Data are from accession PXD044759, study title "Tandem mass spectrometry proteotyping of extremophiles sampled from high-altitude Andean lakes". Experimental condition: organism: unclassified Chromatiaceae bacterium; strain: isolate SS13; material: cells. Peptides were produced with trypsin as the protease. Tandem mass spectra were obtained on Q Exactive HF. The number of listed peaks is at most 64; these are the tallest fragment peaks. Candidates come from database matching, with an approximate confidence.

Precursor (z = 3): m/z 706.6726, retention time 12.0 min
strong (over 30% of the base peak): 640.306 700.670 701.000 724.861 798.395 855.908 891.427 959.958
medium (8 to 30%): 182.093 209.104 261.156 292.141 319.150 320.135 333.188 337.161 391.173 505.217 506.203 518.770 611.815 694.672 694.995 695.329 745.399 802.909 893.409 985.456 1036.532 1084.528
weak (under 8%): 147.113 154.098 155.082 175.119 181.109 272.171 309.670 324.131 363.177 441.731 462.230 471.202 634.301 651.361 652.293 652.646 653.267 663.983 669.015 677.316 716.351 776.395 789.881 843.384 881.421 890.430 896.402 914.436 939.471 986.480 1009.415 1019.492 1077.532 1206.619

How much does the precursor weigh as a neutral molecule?
That works out to 2116.996 Da: (m/z − 1.00728) × 3.

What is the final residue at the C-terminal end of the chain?
Arginine, R.

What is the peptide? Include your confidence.
QAHADFPEQAIYERETGR [high, 99%]

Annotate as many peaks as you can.
701.00 precursor-NH3+++
798.40 y13++
891.43 y15++
855.91 y14++
724.86 y12++
640.31 y16+++
700.67 precursor-H2O+++
959.96 y16++
320.14 b3-NH3
506.20 b5-NH3
182.09 b2-H2O
209.10 internal AH
893.41 b15++
505.22 b5-H2O
319.15 b3-H2O
337.16 b3
391.17 b4-NH3
611.82 y10++
333.19 y3
324.13 internal HAD
175.12 y1
653.27 b6-NH3
789.88 y13-NH3++
716.35 y12-NH3++
471.20 internal HADF
309.67 y5++
462.23 y4
181.11 internal AH-CO
1077.53 y9-NH3
663.98 y17+++
677.32 b12-H2O++